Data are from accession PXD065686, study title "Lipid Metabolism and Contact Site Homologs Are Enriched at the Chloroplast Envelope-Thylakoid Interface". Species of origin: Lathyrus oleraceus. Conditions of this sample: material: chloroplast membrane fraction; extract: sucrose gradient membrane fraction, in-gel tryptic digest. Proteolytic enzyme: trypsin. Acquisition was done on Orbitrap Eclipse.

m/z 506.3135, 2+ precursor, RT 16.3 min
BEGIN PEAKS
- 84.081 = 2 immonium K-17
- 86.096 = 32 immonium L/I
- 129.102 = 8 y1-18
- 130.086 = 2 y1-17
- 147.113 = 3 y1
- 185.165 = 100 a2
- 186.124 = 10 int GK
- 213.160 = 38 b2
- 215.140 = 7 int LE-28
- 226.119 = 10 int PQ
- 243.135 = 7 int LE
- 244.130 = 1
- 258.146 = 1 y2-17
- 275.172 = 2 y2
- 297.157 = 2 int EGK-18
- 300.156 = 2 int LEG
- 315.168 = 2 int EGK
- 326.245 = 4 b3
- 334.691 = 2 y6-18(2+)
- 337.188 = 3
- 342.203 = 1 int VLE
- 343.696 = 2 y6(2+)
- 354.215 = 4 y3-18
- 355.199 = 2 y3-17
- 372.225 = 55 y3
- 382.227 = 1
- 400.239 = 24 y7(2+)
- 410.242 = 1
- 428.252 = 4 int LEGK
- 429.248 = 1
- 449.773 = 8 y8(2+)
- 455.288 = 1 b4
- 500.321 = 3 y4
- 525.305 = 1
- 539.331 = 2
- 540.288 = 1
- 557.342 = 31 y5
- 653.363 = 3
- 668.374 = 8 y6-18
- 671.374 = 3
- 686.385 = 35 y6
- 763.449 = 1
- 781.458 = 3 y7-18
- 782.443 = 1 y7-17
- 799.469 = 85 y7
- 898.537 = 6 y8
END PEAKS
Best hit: LVLEGKPQK
Chance of being right: 99%
Competing matches: none in contention
Monoisotopic mass: 1010.6124 Da
Error: +0.0 ppm
Explained intensity: 96%
Bonds covered: 8 of 8
Residues the ladder does not order: none